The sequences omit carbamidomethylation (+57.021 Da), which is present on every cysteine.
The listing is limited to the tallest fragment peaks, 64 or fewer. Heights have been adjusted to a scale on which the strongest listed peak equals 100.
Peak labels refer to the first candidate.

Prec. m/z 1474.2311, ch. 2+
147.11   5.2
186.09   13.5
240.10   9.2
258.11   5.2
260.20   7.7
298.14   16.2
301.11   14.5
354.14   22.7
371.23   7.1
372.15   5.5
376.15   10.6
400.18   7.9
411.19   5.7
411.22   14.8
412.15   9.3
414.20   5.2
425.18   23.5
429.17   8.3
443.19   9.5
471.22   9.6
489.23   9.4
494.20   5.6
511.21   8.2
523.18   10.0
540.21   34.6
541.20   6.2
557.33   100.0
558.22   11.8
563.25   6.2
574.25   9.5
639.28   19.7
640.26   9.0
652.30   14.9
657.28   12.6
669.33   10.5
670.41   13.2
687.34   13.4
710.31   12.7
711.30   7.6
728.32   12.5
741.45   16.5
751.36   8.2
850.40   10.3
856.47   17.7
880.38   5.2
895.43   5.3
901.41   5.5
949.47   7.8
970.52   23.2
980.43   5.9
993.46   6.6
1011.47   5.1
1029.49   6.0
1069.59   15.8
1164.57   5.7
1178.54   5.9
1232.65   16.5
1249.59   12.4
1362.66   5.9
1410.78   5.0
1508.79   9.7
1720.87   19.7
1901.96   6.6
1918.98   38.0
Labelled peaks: 147.11 [y1 +K]; 260.20 [y2 +L]; 557.33 [y5 +PAE]; 670.41 [y6 +L]; 741.45 [y7 +A]; 856.47 [y8 +D]; 970.52 [y9 +N]; 1069.59 [y10 +V]; 1232.65 [y11 +Y]; 1508.79 [y13 +YI]; 1720.87 [y15 +PD]; 1918.98 [y17 +PT]; 258.11 [b2 +EQ]; 372.15 [b3 +N]; 443.19 [b4 +A]; 558.22 [b5 +D]; 657.28 [b6 +V]; 728.32 [b7 +A]; 1029.49 [b10 +STL]; 371.23 [y3-H2O]; 1901.96 [y17-NH3]; 240.10 [b2-H2O]; 354.14 [b3-H2O]; 425.18 [b4-H2O]; 540.21 [b5-H2O]; 639.28 [b6-H2O]; 640.26 [b6-NH3]; 710.31 [b7-H2O]; 711.30 [b7-NH3]; 1011.47 [b10-H2O]; 186.09 [internal-NA]; 298.14 [internal-PAE]; 301.11 [internal-NAD]; 376.15 [internal-PDY]; 400.18 [internal-NADV]; 411.22 [internal-LPAE]; 414.20 [internal-NDAL]; 429.17 [internal-QNAD]; 489.23 [internal-PDYI]; 574.25 [internal-PTPDY]; 652.30 [internal-PDYIY]; 687.34 [internal-PTPDYI]; 751.36 [internal-PDYIYV]
First choice: EQNADVASTLPTPDYIYVNDALPAELK, very strong, 99%
PTMs: none
Elemental formula: C131H203N31O46
Calculated mass: 2946.4498 Da
Error: -0.7 ppm
Share of listed intensity explained: 81%
Taxon: Prevotella intermedia
Neutral mass: 2946.448 Da
Order not fixed by the main ion series: E1-Q2, S8-L10, P11-T12, P13-D14, Y15-I16, P23-E25

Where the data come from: The sample is from Prevotella intermedia ATCC 25611 = DSM 20706. Experimental condition: strain: ATCC 25611; medium: brain-heart infusion and tryptic soy broth with hemin, vitamin K and cysteine; time: 24 h growth. The proteins had been digested by trypsin. Measurements were performed with Orbitrap Fusion Lumos as the instrument.